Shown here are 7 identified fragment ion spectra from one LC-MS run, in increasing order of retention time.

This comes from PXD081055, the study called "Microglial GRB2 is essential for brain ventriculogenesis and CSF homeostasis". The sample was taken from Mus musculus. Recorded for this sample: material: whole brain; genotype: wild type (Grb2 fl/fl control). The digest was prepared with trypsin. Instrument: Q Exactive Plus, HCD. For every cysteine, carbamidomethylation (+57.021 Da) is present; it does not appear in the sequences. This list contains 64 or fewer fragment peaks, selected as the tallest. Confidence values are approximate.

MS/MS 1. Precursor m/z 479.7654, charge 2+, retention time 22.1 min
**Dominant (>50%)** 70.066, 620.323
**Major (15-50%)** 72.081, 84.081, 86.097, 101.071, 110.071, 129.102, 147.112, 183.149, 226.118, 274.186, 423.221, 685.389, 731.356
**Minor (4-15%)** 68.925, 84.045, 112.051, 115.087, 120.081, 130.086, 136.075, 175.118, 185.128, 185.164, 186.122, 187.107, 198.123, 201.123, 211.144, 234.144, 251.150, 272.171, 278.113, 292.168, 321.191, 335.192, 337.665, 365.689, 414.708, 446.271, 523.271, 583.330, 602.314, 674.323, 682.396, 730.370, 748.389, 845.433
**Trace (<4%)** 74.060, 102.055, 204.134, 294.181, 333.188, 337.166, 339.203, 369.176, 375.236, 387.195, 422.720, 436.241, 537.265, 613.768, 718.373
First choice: LPQPSTTSK, probability 99%
Mods: none
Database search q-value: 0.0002
Annotated peaks:
620.323  y6
70.066  immonium P
226.118  int. PQ
86.097  immonium L/I
423.221  y8(2+)
101.071  immonium Q
129.102  y1-H2O
183.149  a2
731.356  y7-NH3
84.081  immonium K-NH3
147.112  y1
198.123  int. PQ-CO
365.689  y7-H2O(2+)
84.045  immonium Q-NH3
414.708  y8-NH3(2+)
211.144  b2
845.433  y8
130.086  y1-NH3
602.314  y6-H2O
523.271  y5
730.370  y7-H2O
321.191  b3-H2O
234.144  y2
335.192  y3
436.241  y4
339.203  b3
74.060  immonium T

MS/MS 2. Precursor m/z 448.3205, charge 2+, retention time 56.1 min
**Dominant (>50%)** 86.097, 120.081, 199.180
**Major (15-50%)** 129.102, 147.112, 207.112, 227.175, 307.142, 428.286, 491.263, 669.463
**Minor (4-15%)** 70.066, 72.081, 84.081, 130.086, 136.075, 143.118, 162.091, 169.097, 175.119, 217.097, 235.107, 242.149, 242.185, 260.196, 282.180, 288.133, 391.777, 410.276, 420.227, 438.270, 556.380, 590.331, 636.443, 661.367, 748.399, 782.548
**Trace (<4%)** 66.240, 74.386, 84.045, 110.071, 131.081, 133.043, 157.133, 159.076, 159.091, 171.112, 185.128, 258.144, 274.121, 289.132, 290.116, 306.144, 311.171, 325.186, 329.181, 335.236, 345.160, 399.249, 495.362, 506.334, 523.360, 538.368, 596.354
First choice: LILKPAIK, probability 99%
Mods: none
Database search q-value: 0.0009
Annotated peaks:
86.097  immonium L/I
199.180  a2
428.286  y4
669.463  y6
129.102  y1-H2O
227.175  b2
147.112  y1
84.081  immonium K-NH3
130.086  y1-NH3
556.380  y5
282.180  int. PAI
410.276  y4-H2O
70.066  immonium P
242.185  y2-H2O
169.097  int. PA
391.777  y7(2+)
782.548  y7
260.196  y2
636.443  b6
335.236  y6(2+)
157.133  int. AI-CO
185.128  int. AI
Probable second peptide in the scan: FSAVALCK [z=2] - b2 235.107, b3 306.144, y2 307.142, y3 420.227, y4 491.263, y5 590.331, y6 661.367, y7 748.399

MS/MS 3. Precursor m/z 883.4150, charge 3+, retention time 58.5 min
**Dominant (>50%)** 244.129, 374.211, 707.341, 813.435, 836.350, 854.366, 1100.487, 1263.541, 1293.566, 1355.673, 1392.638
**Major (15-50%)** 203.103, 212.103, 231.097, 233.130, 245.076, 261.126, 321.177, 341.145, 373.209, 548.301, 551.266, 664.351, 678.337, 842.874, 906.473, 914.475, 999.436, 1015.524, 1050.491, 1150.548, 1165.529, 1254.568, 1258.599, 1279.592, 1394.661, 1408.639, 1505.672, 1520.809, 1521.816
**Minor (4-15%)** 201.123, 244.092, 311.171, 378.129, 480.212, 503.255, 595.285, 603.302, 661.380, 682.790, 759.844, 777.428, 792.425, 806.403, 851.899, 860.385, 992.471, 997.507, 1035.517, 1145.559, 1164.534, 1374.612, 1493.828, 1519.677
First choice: ITNHEDGSPVNEPNETTPLTEPEK, probability 90%
Mods: none
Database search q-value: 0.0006
Annotated peaks:
813.435  y7
854.366  b8
1355.673  y12
1293.566  b12
836.350  b8-H2O
1050.491  b10
373.209  y3
341.145  int. NEP
914.475  y8
678.337  y12(2+)
1015.524  y9
1258.599  y11
997.507  y9-H2O
595.285  b5
1164.534  b11
603.302  y5
311.171  b3-H2O

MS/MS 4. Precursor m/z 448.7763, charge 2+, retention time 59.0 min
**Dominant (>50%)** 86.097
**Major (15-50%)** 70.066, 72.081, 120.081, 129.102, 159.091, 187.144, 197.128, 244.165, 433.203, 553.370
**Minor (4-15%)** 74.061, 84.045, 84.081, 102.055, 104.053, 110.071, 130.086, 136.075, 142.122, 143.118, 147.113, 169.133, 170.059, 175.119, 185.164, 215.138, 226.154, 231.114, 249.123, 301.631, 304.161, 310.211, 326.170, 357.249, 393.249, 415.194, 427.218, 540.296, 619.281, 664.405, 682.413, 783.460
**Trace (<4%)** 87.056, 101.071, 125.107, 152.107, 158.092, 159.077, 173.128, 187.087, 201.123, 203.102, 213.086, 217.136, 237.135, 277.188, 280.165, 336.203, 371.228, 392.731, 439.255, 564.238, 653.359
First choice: LTEPVIPK, probability 99%
Mods: none
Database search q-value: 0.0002
Annotated peaks:
86.097  immonium L/I
244.165  y2
197.128  b2-H2O
72.081  immonium V
70.066  immonium P
187.144  a2
129.102  y1-H2O
553.370  y5
102.055  immonium E
147.113  y1
84.081  immonium K-NH3
84.045  immonium E-H2O
215.138  b2
310.211  int. PVI
326.170  b3-H2O
226.154  y2-H2O
783.460  y7
357.249  y3
682.413  y6
130.086  y1-NH3
664.405  y6-H2O
540.296  b5
74.061  immonium T
427.218  int. TEPV
439.255  int. EPVI
277.188  y5(2+)

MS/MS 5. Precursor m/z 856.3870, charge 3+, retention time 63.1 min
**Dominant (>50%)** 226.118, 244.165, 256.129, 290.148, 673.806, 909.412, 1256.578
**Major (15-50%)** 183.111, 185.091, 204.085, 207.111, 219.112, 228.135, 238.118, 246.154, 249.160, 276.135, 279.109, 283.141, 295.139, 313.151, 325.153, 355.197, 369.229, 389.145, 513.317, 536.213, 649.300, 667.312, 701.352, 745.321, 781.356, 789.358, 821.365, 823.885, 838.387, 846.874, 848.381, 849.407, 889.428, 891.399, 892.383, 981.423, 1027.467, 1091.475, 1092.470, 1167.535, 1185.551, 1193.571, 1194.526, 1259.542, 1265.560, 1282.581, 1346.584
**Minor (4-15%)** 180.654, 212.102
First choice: AGPGTTYNFPQSPSANEM(ox)TNNQPK, probability 90%
Mods: oxidation on M18
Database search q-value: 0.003
Annotated peaks:
244.165  y2
256.129  int. PGT
673.806  y12(2+)
226.118  b3
909.412  b9
1092.470  y19(2+)
1346.584  y12
821.365  y15-NH3(2+)
1091.475  y9
313.151  int. PQS
1185.551  y11-CH4SO
892.383  b9-NH3
848.381  y7
891.399  b9-H2O
781.356  y14(2+)
283.141  b4
295.139  int. PQS-H2O
238.118  int. PGT-H2O
355.197  y3-NH3
745.321  b8-NH3
701.352  y6
212.102  int. GPG

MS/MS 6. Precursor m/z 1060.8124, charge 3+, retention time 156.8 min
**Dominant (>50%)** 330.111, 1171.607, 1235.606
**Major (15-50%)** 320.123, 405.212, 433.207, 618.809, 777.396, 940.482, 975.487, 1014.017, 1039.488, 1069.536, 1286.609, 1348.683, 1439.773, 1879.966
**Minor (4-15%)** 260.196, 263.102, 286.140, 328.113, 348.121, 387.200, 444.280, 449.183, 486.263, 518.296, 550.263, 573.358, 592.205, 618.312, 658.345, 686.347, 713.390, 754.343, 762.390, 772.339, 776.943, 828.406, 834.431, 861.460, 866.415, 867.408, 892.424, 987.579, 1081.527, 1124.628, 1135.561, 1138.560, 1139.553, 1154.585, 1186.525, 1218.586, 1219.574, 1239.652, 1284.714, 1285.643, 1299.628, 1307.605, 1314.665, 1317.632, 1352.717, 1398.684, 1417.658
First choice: EAM(ox)FDDDADQFPDDLSLDHSDLVAELLK, probability 90%
Mods: oxidation on M3
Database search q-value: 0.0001
Annotated peaks:
330.111  b3-H2O
940.482  y17(2+)
320.123  a3
1879.966  y17
1014.017  y18(2+)
1069.536  y19-NH3(2+)
1439.773  y13
348.121  b3
1239.652  y11
573.358  y5
1124.628  y10
987.579  y9
328.113  int. PDD
1135.561  y20(2+)
260.196  y2
592.205  b5-H2O
1219.574  y22-H2O(2+)

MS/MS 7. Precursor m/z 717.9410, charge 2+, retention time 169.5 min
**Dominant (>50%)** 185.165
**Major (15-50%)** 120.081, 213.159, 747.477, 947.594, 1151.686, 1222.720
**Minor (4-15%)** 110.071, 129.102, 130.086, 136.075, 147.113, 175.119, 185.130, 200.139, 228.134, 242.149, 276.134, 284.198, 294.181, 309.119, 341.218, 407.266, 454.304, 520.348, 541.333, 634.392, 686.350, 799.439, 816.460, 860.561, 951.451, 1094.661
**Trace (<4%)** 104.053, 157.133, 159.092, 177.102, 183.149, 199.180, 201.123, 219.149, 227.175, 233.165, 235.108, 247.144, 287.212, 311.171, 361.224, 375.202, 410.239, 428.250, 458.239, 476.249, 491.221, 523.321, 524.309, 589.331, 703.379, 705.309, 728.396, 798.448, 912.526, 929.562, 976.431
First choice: VIAGFSLLNLLFK, probability 99%
Mods: none
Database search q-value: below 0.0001
Annotated peaks:
185.165  a2
213.159  b2
120.081  immonium F
1222.720  y11
947.594  y8
747.477  y6
1151.686  y10
341.218  b4
634.392  y5
294.181  y2
147.113  y1
228.134  int. LN
129.102  y1-H2O
860.561  y7
520.348  y4
407.266  y3
185.130  int. IA
276.134  int. AGF
200.139  int. LN-CO
284.198  b3
130.086  y1-NH3
1094.661  y9
242.149  int. IAG
454.304  int. LLNL
157.133  int. IA-CO
201.123  int. SL
428.250  int. SLLN
227.175  int. LL
199.180  int. LL-CO
235.108  int. FS